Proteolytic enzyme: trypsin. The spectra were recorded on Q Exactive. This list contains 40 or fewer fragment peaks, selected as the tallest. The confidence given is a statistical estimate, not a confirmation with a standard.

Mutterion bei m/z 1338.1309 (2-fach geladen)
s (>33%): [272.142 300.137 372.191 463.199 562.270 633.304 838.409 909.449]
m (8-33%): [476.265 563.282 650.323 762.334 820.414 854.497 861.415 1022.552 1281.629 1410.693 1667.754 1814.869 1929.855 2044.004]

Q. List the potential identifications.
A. (+26)-LC(cam)YVALDFEQEMQIASTSSSLEK
Estimated probability: 90%

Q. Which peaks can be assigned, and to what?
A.
mz,ion
272.14,a2
300.14,b2
463.20,b3
476.27,y4
562.27,b4
633.30,b5
650.32,y6
820.41,y8-H2O
838.41,y8
861.42,b7
909.45,y9
1022.55,y10
1281.63,y12
1410.69,y13
1667.75,y15
1814.87,y16
1929.86,y17

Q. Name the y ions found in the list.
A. y4, y6, y8, y9, y10, y12, y13, y15, y16 and y17.

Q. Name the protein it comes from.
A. Actin (DPMN_090958, A0A9D4QYS5), residues 217 to 239.

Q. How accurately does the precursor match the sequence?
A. Error in ppm: -1.3 (calculated m/z 1338.1326).

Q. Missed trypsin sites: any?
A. Missed sites: 0.